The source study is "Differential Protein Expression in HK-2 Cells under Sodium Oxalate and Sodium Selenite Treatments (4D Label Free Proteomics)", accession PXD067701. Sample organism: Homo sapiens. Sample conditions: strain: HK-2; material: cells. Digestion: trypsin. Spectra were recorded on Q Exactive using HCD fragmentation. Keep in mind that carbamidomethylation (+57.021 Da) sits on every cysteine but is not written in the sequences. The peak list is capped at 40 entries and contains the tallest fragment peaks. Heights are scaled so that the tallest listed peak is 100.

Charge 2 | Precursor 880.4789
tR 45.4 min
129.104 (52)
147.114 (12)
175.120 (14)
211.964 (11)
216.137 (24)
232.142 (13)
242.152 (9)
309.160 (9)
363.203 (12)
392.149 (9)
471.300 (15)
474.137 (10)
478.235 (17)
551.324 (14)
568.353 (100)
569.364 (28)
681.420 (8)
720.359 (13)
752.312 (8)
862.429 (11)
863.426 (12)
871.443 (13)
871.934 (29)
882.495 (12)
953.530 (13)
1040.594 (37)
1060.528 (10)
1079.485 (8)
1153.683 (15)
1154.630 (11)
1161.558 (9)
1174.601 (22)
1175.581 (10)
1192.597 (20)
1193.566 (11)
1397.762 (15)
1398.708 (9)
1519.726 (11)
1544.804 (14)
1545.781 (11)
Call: SKFDELSASNLPPNLK, probability 99%
PTMs: none
Mass error: +15.9 ppm
Explained intensity: 68%
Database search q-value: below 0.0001
From protein: Large ribosomal subunit protein mL50 (MRPL50, Q8N5N7)
Taxon: Homo sapiens
Neutral mass: 1758.943 Da
Order not fixed by the main ion series: S1-K2, S9-N10, P13-L15
Fragment ions: 129.104 y1-H2O+; 147.114 y1+; 216.137 b2+; 309.160 int(PPN); 363.203 b3+; 392.149 int(FDE); 471.300 y4+; 478.235 b4+; 551.324 y5-NH3+; 568.353 y5+; 681.420 y6+; 720.359 b6+; 871.443 precursor-H2O++; 882.495 y8+; 953.530 y9+; 1040.594 y10+; 1079.485 b10+; 1153.683 y11+; 1174.601 b11-H2O+; 1175.581 b11-NH3+; 1192.597 b11+; 1397.762 y13+; 1544.804 y14+